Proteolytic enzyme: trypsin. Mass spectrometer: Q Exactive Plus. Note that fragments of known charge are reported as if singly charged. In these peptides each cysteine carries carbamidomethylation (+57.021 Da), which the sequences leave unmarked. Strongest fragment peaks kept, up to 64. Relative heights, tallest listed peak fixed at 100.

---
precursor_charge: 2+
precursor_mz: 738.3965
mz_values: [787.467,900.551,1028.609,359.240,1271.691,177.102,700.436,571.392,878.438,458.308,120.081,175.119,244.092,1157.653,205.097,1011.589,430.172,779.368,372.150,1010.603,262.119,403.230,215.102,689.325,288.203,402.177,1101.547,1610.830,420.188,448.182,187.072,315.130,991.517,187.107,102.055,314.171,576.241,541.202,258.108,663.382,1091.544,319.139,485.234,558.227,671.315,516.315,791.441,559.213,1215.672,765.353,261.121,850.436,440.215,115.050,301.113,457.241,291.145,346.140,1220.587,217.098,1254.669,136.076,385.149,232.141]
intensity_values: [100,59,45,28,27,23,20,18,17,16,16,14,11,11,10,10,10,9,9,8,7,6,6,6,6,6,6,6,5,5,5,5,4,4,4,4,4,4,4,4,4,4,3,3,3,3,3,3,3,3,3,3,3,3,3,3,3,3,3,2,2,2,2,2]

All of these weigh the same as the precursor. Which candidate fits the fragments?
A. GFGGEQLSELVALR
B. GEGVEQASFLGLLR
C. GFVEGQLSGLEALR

A

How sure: confident, 99%
Interpreted peaks:
175.119	y1
288.203	y2
359.240	y3
458.308	y4
571.392	y5
700.436	y6
787.467	y7
900.551	y8
1028.609	y9
1157.653	y10
1271.691	y12
205.097	b2
262.119	b3
319.139	b4
448.182	b5
576.241	b6
689.325	b7
1010.603	y9-H2O
1011.589	y9-NH3
1254.669	y12-NH3
430.172	b5-H2O
558.227	b6-H2O
559.213	b6-NH3
671.315	b7-H2O
177.102	a2
291.145	a4
420.188	a5
115.050	internal-GG
187.072	internal-GE
244.092	internal-GGE
258.108	internal-EQ
315.130	internal-GEQ
372.150	internal-GGEQ
102.055	immonium E
120.081	immonium F